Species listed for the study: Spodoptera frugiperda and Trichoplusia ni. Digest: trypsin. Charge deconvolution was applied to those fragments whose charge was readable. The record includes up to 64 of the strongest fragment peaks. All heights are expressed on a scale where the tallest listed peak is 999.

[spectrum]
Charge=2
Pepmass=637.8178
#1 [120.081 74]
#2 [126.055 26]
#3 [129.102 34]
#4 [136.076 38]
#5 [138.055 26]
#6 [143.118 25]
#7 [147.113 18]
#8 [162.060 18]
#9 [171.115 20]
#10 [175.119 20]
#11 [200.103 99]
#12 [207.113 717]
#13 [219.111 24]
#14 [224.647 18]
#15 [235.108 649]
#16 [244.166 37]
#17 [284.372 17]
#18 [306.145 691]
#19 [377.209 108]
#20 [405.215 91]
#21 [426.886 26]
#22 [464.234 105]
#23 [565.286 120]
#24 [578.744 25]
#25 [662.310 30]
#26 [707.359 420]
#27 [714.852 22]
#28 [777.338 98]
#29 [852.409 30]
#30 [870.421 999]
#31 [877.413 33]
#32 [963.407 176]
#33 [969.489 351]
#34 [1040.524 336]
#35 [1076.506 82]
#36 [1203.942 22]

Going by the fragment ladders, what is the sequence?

The precursor ion (m/z 637.8178, charge 2+) has a neutral mass of 1273.621 Da.

y ladder as read from the C-terminus, with water plus a proton (19.018) as the base:
y1 147.113: +128.095 = K
y3 377.209: +230.096 = a gap (could be E + T, or M + V, in either order)
y4 464.234: +87.025 = S
y5 565.286: +101.052 = T
y7 707.359: +142.073 = possibly A + A
y8 870.421: +163.062 = Y
y9 969.489: +99.068 = V
y10 1040.524: +71.035 = A
From the final y ion to the full peptide (MH+): 234.10 = a gap (could be A + Y, or F + S, or H + P, in either order)

Stepping through the b ions from the N-terminus, beginning from a proton (1.007):
b2 235.108: +234.101 = a gap (could be A + Y, or F + S, or H + P, in either order)
b3 306.145: +71.037 = A
b4 405.215: +99.070 = V

These singly charged ions give only part of the sequence: {234.101}AVY{142.073}TS{230.096}K.

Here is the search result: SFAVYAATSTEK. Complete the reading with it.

- SF: calculated 234.100, observed 234.101
- AA: calculated 142.074, observed 142.073
- TE: calculated 230.090, observed 230.096
Calculated mass 1273.619 Da; observed 1273.621 Da.

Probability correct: 0.99
Peaks accounted for: imm F 120.081 | y1-H2O 129.102 | imm Y 136.076 | AV-CO internal 143.118 | y1 147.113 | AV internal 171.115 | a2 207.113 | FA internal 219.111 | b2 235.108 | b3 306.145 | y3 377.209 | b4 405.215 | y4 464.234 | y5 565.286 | y7 707.359 | y8-H2O 852.409 | y8 870.421 | y9 969.489 | y10 1040.524